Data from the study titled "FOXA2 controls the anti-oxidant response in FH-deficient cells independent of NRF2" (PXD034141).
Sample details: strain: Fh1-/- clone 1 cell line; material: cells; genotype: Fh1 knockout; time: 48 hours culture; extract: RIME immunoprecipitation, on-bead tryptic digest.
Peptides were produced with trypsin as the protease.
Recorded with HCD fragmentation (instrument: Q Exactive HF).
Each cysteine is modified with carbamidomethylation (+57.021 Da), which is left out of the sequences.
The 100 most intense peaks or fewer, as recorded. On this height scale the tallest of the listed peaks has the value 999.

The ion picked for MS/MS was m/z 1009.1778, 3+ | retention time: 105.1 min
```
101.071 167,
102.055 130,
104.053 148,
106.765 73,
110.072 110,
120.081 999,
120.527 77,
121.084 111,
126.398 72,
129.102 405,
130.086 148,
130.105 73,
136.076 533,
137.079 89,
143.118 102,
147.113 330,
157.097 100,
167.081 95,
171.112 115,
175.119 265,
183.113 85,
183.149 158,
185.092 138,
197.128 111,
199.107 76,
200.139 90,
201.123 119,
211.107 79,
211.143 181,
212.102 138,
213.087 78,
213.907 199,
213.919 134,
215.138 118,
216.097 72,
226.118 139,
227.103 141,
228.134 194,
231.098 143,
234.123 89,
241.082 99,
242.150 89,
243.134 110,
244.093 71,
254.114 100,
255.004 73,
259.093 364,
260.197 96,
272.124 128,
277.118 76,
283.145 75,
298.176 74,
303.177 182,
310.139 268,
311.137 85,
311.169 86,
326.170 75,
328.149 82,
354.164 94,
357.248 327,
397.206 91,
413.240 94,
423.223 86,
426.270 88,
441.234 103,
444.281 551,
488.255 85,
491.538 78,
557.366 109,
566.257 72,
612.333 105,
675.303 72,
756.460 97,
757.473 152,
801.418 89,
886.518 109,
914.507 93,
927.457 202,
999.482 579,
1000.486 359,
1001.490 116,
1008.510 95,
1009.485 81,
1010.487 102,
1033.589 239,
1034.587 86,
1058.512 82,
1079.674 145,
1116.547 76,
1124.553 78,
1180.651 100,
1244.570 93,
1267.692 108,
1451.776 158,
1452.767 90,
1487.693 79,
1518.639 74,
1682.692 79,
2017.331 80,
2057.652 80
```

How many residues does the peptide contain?
Number of residues: 27.

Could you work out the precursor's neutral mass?
Multiplying (m/z − 1.00728) by 3 gives a neutral mass of 3024.512 Da.

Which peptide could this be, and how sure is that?
EELPETLSVLNFDSPSSFFESLISPIK (high)

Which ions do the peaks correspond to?
147.113 → y1 +K
260.197 → y2 +I
357.248 → y3 +P
444.281 → y4 +S
557.366 → y5 +I
757.473 → y7 +SL
886.518 → y8 +E
1033.589 → y9 +F
1180.651 → y10 +F
1267.692 → y11 +S
1451.776 → y13 +PS
259.093 → b2 +EE
129.102 → y1-H2O
130.086 → y1-NH3
426.270 → y4-H2O
241.082 → b2-H2O
354.164 → b3-H2O
102.055 → a1
231.098 → a2
254.114 → int. SPS-H2O
272.124 → int. SPS
298.176 → int. ISP
310.139 → int. PET-H2O
328.149 → int. PET
441.234 → int. LPET
566.257 → int. PSSFF
120.081 → immonium F
121.084 → immonium F isotope
130.105 → y1-H2O isotope
1034.587 → y9 isotope
1452.767 → y13 isotope

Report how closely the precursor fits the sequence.
By calculation the m/z is 1009.1813, which means an error of -3.4 ppm.